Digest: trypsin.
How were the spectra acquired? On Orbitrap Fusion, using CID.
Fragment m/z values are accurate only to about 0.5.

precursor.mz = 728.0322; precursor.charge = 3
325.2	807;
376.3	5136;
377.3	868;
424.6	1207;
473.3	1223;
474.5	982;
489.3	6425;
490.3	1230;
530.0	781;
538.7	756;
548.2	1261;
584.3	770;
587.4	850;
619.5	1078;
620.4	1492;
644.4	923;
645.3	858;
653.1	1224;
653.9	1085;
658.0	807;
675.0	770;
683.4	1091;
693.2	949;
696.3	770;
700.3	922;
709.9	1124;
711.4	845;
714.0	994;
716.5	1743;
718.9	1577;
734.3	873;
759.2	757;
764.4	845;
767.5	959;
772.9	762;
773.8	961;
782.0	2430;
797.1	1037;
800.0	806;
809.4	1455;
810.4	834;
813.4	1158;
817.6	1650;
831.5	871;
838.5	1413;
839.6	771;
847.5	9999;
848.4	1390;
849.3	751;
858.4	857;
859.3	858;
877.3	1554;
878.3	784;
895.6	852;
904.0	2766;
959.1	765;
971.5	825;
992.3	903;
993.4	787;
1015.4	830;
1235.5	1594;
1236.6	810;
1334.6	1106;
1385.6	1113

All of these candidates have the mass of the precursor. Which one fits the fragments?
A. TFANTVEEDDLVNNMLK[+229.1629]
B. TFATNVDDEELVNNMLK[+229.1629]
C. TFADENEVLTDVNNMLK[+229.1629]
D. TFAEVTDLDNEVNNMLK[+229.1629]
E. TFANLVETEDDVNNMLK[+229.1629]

Result: D, TFAEVTDLDNEVNNMLK[+229.1629].

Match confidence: 99%
Fragment matches:
y1: 376.3
y1 isotope: 377.3
y2: 489.3
y2 isotope: 490.3
y7^2+: 538.7
b5: 548.2
y3: 620.4
y10^2+: 709.9
y4: 734.3
b7: 764.4
y11^2+: 767.5
b14-H2O^2+: 772.9
b14^2+: 782.0
b15-H2O^2+: 838.5
b15^2+: 847.5
y5: 848.4
y5 isotope: 849.3
b8: 877.3
b8 isotope: 878.3
b16^2+: 904.0
b9: 992.3
b11: 1235.5
b11 isotope: 1236.6
b12: 1334.6